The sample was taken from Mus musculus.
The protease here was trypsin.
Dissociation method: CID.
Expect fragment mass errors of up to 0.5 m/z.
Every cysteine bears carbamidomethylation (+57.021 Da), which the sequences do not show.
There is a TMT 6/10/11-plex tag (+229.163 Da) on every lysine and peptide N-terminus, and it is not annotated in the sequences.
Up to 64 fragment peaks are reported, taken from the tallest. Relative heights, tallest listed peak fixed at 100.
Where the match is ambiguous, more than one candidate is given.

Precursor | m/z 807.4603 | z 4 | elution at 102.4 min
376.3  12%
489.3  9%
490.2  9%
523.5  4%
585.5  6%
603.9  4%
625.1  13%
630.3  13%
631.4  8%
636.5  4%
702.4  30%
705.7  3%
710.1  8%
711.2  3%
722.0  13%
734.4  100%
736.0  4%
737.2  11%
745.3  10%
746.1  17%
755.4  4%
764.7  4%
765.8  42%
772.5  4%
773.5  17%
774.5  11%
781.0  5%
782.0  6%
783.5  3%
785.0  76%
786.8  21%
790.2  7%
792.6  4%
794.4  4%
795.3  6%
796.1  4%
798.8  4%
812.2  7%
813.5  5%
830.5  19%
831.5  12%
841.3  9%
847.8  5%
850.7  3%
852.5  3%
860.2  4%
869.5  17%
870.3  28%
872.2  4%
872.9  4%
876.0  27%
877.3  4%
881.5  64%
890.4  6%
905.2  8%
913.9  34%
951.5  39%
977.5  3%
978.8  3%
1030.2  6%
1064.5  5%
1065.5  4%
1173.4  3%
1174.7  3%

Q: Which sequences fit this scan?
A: EGLTPYSSPQEAGITPVTKPELPK, 0.99

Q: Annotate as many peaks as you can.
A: 376.3 [y1 +K] | 734.4 [y9++] | 785.0 [y10++ +T] | 841.3 [y11++ +I] | 869.5 [y12++ +G] | 905.2 [y13++ +A] | 722.0 [y16+++ +PQE] | 630.3 [b4] | 890.4 [b6 +PY] | 977.5 [b7 +S] | 489.3 [b7++] | 1064.5 [b8 +S] | 830.5 [b14++]

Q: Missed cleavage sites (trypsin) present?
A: No site was missed.

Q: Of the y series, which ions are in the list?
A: y1, y9, y10, y11, y12, y13 and y16.